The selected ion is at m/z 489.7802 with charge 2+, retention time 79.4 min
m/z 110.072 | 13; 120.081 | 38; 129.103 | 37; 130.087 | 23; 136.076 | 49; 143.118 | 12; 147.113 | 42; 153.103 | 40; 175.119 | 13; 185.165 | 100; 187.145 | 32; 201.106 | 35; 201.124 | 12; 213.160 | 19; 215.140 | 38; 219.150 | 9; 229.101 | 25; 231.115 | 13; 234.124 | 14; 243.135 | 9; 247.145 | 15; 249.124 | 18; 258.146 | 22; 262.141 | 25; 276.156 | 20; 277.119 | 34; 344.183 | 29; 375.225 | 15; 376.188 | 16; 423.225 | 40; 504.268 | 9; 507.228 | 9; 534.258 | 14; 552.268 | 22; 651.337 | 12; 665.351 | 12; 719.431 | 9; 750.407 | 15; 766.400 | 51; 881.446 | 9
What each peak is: 147.113 y1 +K | 276.156 y2 +E | 423.225 y3 +F | 552.268 y4 +E | 665.351 y5 +L | 766.400 y6 +T | 213.160 b2 +VI | 129.103 y1-H2O | 130.087 y1-NH3 | 258.146 y2-H2O | 534.258 y4-H2O | 185.165 a2 | 187.145 internal IT-CO | 215.140 internal IT | 243.135 internal LE | 249.124 internal EF-CO | 277.119 internal EF | 344.183 internal TLE | 120.081 imm. F
Matches:
* VITLEFEK, probability 99%
Chemical formula: C46H75N9O14
Monoisotopic mass: 977.5433 Da
Matched intensity: 62%
Cleavages seen: 6 of 7
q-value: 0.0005
From protein: Exodeoxyribonuclease III (xth, D5RE30)
Residues: 91-98
Species: Fusobacterium nucleatum
Precursor neutral mass: 977.546 Da
Residues the ladder does not order: V1-I2

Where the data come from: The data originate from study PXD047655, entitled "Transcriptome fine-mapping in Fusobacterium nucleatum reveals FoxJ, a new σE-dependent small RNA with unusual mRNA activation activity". The sample was prepared from Fusobacterium nucleatum subsp. nucleatum ATCC 23726. The study maps transcript 5' and 3' ends in Fusobacterium nucleatum and characterises FoxJ, a sigma E-dependent small RNA. Proteomics compared cells overexpressing FoxJ from a plasmid with empty-plasmid controls, by analysis of an excised SDS gel band and by label-free total proteome analysis. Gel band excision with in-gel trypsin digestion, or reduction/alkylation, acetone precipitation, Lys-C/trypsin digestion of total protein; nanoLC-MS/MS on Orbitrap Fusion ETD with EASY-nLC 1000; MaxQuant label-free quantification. The sample: strain: ATCC 23726; material: cells; genome: NZ_CP028109.1. Proteolysis was carried out with trypsin. Recorded with HCD fragmentation (instrument: Orbitrap Fusion).